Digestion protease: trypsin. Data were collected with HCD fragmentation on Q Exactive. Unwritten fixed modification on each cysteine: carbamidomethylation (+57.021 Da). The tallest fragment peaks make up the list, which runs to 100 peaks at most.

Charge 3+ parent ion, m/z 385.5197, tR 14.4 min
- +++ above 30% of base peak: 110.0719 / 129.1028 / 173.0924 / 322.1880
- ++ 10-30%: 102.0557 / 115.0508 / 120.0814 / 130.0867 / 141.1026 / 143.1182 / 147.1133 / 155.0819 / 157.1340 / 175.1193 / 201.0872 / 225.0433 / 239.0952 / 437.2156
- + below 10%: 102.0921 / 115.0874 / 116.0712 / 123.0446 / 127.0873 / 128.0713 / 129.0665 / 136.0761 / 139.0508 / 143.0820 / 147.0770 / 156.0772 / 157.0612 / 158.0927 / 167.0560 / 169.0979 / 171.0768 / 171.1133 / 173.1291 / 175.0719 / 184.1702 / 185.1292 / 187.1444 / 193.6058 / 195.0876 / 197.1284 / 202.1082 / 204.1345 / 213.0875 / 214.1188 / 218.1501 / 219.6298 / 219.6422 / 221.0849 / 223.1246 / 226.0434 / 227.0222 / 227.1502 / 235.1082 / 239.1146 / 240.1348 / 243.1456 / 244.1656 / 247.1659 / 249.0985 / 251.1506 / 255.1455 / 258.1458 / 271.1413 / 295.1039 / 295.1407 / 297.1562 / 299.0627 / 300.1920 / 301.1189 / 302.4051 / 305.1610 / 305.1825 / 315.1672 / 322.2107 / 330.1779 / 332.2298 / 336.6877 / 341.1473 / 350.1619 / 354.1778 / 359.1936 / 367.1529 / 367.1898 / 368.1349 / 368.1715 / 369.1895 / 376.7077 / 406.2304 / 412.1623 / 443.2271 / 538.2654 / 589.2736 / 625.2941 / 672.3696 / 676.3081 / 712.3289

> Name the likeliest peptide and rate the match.
AEK[GG]SSTDFR
ID confidence: 99%
Also possible: none close

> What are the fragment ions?
175.1193 [y1+ +R] | 322.1880 [y2+ +F] | 437.2156 [y3+ +D] | 538.2654 [y4+ +T] | 625.2941 [y5+ +S] | 712.3289 [y6+ +S] | 201.0872 [b2+ +AE] | 443.2271 [b3+ +K[GG]] | 158.0927 [y1-NH3+] | 305.1610 [y2-NH3+] | 173.0924 [a2+] | 102.0557 [Imm-E] | 120.0814 [Imm-F]

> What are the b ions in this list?
b2 and b3.

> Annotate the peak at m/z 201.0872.
m/z 201.0872 is labelled b2+, which refers to the first 2 residues (AE), charge 1+.

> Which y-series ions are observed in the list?
y1, y2, y3, y4, y5 and y6.

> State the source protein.
DNA repair protein REV1 (REV1, Q9UBZ9), residues 264 to 272.